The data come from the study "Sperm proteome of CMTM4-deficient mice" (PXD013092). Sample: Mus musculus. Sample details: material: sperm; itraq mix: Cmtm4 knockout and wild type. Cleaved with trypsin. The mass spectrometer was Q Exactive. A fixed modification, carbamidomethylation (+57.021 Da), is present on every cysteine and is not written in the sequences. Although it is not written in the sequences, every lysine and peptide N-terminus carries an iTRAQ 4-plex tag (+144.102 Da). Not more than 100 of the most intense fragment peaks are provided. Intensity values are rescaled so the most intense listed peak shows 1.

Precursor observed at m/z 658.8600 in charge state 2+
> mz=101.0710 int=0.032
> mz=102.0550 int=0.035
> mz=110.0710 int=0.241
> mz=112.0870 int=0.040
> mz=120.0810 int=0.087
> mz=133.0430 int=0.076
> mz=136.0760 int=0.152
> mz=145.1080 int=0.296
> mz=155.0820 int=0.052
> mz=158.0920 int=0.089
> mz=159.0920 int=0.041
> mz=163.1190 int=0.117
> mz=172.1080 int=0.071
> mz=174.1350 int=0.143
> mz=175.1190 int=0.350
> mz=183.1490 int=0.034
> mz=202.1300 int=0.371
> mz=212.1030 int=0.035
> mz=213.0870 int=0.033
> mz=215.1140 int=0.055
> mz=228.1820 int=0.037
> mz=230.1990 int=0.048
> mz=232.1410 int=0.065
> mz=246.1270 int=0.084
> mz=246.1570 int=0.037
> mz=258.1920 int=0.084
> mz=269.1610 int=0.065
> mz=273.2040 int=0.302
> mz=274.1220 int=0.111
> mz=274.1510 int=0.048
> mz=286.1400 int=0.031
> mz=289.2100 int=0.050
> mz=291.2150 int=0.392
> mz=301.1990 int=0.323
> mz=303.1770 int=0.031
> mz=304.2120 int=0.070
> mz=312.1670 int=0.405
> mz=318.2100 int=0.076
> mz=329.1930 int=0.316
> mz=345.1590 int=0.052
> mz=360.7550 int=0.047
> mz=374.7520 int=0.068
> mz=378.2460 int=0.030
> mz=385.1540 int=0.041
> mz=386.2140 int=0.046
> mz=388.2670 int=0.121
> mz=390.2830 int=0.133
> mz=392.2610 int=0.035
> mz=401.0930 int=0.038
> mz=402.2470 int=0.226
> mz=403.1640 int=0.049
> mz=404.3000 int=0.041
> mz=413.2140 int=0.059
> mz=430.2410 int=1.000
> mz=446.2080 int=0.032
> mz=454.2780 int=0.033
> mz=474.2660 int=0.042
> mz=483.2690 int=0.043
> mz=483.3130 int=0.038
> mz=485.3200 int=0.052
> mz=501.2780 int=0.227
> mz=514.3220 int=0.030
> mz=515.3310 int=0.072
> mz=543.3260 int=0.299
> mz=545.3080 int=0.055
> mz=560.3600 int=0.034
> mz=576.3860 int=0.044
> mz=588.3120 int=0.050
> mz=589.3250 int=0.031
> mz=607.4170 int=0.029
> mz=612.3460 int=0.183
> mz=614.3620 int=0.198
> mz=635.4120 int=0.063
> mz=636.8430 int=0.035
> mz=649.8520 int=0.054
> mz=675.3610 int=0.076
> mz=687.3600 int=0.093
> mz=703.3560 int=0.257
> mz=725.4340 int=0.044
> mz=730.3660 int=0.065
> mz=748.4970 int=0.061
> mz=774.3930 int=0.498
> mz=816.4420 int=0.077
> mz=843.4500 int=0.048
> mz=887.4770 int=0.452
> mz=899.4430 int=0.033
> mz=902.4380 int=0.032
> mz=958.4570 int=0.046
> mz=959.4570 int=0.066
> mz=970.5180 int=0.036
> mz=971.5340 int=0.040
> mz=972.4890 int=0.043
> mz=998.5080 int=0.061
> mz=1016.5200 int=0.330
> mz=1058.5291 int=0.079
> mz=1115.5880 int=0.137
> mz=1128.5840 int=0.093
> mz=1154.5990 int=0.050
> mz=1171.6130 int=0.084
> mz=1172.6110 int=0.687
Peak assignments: [(102.0550, "imm(E)"), (112.0870, "imm(R-NH3)"), (133.0430, "imm(C(cam))"), (145.1080, "whole tag"), (155.0820, "int. PG"), (158.0920, "y1-NH3"), (174.1350, "a1"), (175.1190, "y1"), (202.1300, "b1"), (215.1140, "y2-NH3"), (232.1410, "y2"), (246.1270, "int. IC-CO"), (273.2040, "a2"), (274.1220, "int. IC"), (301.1990, "b2"), (312.1670, "y3-NH3"), (329.1930, "y3"), (345.1590, "int. CIA"), (385.1540, "int. EIC-H2O"), (402.2470, "a3"), (403.1640, "int. EIC"), (413.2140, "y4-NH3"), (430.2410, "b3"), (446.2080, "int. CIAT"), (483.2690, "y5-H2O"), (501.2780, "y5"), (515.3310, "a4"), (543.3260, "b4"), (614.3620, "y6"), (649.8520, "parent-H2O++"), (675.3610, "a5"), (703.3560, "b5"), (774.3930, "y7"), (816.4420, "b6"), (887.4770, "b7"), (970.5180, "b8-H2O"), (998.5080, "y9-H2O"), (1016.5200, "y9"), (1115.5880, "y10")]
Top candidate: GVEICIATPGR - near certain
Modified residues: only the fixed ones
Elemental formula: C53[13C]3H97N16[15N]O17S
Precursor mass error: +1.1 ppm
Explained intensity: 61%
Cleavages seen: 10 of 10
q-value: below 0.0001
Neutral mass: 1315.705 Da
Order not fixed by the main ion series: none